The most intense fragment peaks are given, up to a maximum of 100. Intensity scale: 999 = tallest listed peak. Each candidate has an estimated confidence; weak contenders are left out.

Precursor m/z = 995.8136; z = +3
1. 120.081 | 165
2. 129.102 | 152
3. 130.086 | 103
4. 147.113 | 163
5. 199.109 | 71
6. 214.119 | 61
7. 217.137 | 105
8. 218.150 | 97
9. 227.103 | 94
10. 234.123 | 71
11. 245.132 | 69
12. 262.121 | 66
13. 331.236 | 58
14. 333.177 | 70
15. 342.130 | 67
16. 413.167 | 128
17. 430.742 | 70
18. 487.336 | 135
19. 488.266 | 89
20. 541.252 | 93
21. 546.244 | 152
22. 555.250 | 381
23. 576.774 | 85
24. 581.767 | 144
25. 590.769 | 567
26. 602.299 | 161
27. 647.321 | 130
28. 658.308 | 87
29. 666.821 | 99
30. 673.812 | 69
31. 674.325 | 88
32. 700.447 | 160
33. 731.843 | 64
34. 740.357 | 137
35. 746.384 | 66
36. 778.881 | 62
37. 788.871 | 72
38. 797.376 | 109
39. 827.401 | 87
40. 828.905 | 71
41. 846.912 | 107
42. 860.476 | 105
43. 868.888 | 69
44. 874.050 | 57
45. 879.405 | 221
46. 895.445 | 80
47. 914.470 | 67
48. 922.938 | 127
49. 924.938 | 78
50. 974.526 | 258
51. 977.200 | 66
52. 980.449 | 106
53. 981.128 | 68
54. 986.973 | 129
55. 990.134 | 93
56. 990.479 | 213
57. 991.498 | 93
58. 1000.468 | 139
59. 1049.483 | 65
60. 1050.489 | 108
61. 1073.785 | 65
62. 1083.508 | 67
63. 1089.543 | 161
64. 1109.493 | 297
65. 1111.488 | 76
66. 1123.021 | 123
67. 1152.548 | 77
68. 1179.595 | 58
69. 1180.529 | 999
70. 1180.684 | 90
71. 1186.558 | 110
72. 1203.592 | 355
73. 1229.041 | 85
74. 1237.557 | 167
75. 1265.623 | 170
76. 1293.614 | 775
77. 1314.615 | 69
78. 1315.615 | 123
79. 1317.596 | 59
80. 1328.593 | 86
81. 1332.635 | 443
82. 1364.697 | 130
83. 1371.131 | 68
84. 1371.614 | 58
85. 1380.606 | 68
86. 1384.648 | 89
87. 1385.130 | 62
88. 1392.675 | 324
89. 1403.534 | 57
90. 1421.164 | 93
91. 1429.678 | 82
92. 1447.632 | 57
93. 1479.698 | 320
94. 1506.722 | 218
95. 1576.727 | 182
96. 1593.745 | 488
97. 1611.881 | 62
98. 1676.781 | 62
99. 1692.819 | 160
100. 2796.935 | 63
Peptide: MLSREFDTEALVNFENDNC[+57.0215]NVRIAK
Confidence in the match: 99%
Competing matches: n/a
Molecular formula: C126H201N37O43S2
Mass error: +2.3 ppm
Matched intensity: 70%
Bond coverage: 19 of 24
Neutral mass: 2984.419 Da
Peak assignments:
Imm-F	120.08
y1-H2O	129.10
y1-NH3	130.09
y1	147.11
int VN	214.12
a2	217.14
y2	218.15
int NF-CO	234.12
b2	245.13
int NF	262.12
y3	331.24
y7 2+	430.74
y4	487.34
b4	488.27
b9-H2O 2+	546.24
b9 2+	555.25
b10-H2O 2+	581.77
b10 2+	590.77
y10 2+	602.30
y11-NH3 2+	658.31
y11 2+	666.82
y6	700.45
y12-NH3 2+	731.84
y12 2+	740.36
y13 2+	797.38
b14 2+	827.40
y14 2+	846.91
y7	860.48
b7	879.41
y8	974.53
b8	980.45
prec-NH3 3+	990.13
y9	1089.54
b9	1109.49
b10	1180.53
y10-NH3	1186.56
y10	1203.59
a11	1265.62
b11	1293.61
y11-H2O	1314.62
y11-NH3	1315.62
y11	1332.64
a12	1364.70
b23 2+	1384.65
b12	1392.68
y12	1479.70
b13	1506.72
y13-NH3	1576.73
y13	1593.75
y14	1692.82

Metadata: Digested with trypsin. Instrument: Orbitrap Exploris 480; fragmentation: HCD.